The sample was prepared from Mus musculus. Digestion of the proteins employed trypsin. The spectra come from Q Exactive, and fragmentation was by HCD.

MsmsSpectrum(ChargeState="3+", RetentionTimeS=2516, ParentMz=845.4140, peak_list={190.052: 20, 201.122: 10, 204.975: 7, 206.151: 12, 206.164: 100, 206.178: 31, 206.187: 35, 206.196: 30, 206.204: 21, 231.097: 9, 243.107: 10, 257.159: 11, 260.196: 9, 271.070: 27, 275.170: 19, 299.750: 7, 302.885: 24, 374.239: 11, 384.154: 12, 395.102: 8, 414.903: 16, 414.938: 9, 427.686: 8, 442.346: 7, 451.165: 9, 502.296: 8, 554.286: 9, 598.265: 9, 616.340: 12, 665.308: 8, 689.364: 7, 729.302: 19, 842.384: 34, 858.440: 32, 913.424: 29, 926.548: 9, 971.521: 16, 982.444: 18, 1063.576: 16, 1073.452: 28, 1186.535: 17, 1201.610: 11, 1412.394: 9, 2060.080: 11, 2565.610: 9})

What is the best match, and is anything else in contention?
{"(ac)-M(ox)IASHMIAC(cam)LFTELNQNQVQK": 0.90}

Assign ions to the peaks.
ion	m/z
b1	190.052
y2-H2O	257.159
y2	275.170
y3	374.239
y4	502.296
b5	598.265
y5	616.340
b6-CH4SO	665.308
b6	729.302
b7	842.384
y7	858.440
b8	913.424
y8	971.521
b9	1073.452
b10	1186.535
y10	1201.610

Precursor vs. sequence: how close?
By calculation the m/z is 845.4115, which means an error of +2.9 ppm.

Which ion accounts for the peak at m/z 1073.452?
m/z 1073.452: b9, the first 9 residues (MIASHMIAC), charge 1+.